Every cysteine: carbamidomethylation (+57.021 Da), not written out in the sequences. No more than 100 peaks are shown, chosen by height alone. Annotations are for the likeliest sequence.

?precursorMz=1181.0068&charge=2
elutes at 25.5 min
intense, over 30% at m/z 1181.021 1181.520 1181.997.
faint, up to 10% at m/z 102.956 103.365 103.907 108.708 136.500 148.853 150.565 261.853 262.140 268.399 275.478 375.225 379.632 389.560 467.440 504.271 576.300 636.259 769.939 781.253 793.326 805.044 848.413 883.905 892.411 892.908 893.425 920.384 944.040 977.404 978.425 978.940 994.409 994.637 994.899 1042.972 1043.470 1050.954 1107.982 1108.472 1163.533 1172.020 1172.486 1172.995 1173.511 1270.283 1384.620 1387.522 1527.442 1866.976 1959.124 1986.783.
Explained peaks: 262.14 = y2 | 375.23 = y3 | 504.27 = y4 | 848.41 = y7 | 883.91 = y15-17^2 | 892.41 = y15^2 | 892.91 = y15^2 isotope | 920.38 = b16-18^2 | 977.40 = b8 | 978.43 = y17^2 | 1042.97 = y18^2 | 1043.47 = y18^2 isotope | 1172.02 = prec-18^2 | 1172.49 = prec-17^2 | 1173.00 = prec-17^2 isotope | 1384.62 = y12 | 1986.78 = b17
Proposed peptide: FEEGDQRDFTNSSSQEEIDK [0.90]
Monoisotopic mass: 2360.0040 Da; Precursor mass error: -2.1 ppm; Intensity explained: 10%; Order not shown by the fragments: F1-E2, G4-D5, Q6-D8, F9-S13, S14-E16, D19-K20

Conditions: Sample conditions: run type: standard. The data were collected using HCD fragmentation. These are synthetic peptides, not a digest.